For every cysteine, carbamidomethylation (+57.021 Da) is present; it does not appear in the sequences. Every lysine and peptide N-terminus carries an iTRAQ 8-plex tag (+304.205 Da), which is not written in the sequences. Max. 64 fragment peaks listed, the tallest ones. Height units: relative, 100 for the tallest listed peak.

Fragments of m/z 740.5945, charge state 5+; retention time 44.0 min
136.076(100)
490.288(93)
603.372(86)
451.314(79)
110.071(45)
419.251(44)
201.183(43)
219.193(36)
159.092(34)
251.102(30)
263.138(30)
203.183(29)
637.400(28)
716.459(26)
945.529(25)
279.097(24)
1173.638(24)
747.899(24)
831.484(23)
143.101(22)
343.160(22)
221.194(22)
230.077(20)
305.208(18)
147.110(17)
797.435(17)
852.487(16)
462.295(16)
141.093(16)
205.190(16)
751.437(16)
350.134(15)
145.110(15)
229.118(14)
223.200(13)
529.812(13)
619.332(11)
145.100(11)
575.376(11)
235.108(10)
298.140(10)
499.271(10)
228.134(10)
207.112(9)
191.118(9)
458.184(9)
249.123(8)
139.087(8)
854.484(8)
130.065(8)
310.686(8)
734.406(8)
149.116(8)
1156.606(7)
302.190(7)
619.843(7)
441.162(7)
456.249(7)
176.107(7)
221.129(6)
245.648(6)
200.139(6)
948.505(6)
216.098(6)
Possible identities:
1. NAIIDNLDYAFTN[+0.9840]GIDKDEITNWK with an M+2 precursor	85%
2. NAIIDNLDYAFTNGIDKDEITNWK with an M+3 precursor	5%
Either deamidation, or the instrument picked a heavier isotope.
Mods: deamidation on N13
Chemical formula: C145[13C]21H258N39[15N]3O52
Cleavages seen: 11 of 23
Measured neutral mass: 3697.936 Da (M+2 peak)
Residues the ladder does not order: L7-D8, Y9-I20
Marked peaks, taking the likeliest candidate:
ion	m/z
immonium Y	136.076
immonium W	159.092
internal NL-CO	200.139
internal YA-CO	207.112
internal TN	216.098
internal FT-CO	221.129
internal NL	228.134
internal ID	229.118
internal DN	230.077
internal YA	235.108
internal FT	249.123
internal DY-CO	251.102
internal DY	279.097
y(2)-NH3 2+	310.686
internal IDN	343.160
internal DYA	350.134
b(1)	419.251
y(1)	451.314
internal DNLD	458.184
a(2)	462.295
b(2)	490.288
a(3)	575.376
b(3)	603.372
y(2)	637.400
b(4)	716.459
y(3)-NH3	734.406
y(3)	751.437
b(5)	831.484
y(4)	852.487
b(6)	945.529
b(8)-NH3	1156.606
b(8)	1173.638

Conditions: Taxon: Microcystis aeruginosa. The sample: strain: FACHB-905; material: cells; medium: BG-11 with varied phosphorus; time: 7 days; mixed conditions: phosphorus 5.4 mg/L (2 replicates), 0.054 mg/L (3 replicates), 0 mg/L (3 replicates); fraction: SCX fraction 10. Proteolysis was carried out with trypsin. Instrument: Q Exactive HF (fragmentation by HCD).